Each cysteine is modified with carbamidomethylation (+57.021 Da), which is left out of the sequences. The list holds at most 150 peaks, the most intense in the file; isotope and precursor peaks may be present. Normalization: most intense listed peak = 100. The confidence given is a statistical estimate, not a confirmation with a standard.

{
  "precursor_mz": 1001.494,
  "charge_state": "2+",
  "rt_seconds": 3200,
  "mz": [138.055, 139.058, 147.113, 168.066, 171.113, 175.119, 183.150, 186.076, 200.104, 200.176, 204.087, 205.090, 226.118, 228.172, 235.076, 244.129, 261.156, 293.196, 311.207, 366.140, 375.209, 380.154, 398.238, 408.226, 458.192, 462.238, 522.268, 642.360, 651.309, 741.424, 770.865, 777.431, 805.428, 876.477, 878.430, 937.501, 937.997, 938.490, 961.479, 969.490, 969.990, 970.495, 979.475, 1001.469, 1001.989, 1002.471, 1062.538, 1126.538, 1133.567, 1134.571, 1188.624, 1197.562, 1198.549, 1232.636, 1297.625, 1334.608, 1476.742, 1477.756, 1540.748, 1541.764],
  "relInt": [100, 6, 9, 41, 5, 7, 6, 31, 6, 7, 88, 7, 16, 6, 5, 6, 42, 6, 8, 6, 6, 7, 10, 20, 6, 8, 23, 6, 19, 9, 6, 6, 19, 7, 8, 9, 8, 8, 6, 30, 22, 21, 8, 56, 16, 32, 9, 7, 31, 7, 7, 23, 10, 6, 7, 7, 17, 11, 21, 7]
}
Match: KVM[Oxidation]SPFVAM[Oxidation]TNIENFNK, probability 0.99
Modifications: oxidation on M3 and oxidation on M9
Theoretical neutral mass: 2000.9700 Da
Backbone bonds with an ion: 12 of 16
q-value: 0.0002
Source protein: Calponin-homology (CH) domain-containing protein (DPMN_010357, A0A9D4S1G5)
Species: Dreissena polymorpha
Order not shown by the fragments: K1-V2, P5-V7, N11-I12
Explained peaks: y1 at 147.113, a2 at 200.176, b2 at 228.172, y2-NH3 at 244.129, y2 at 261.156, b3-CH4SO at 311.207, b3 at 375.209, b4-CH4SO at 398.238, y3 at 408.226, b4 at 462.238, y4 at 522.268, b6-CH4SO at 642.360, y5 at 651.309, y13(2+) at 770.865, a7 at 777.431, b7 at 805.428, b8 at 876.477, y7 at 878.430, y8-H2O at 961.479, p-CH4SO(2+) at 969.490, p-CH4SO(2+)+i at 969.990, p-CH4SO(2+)+2i at 970.495, y8 at 979.475, y9 at 1126.538, y10-CH4SO at 1133.567, y10-CH4SO+i at 1134.571, y10 at 1197.562, y11-CH4SO at 1232.636, y13-CH4SO at 1476.742, y13-CH4SO+i at 1477.756, y13 at 1540.748, y13+i at 1541.764

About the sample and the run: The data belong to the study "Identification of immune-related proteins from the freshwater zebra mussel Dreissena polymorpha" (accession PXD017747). Taxonomy: Dreissena polymorpha. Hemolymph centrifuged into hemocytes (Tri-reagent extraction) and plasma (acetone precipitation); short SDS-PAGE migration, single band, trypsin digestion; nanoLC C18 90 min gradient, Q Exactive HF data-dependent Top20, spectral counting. Digestion was done with trypsin. Source instrument: Q Exactive HF.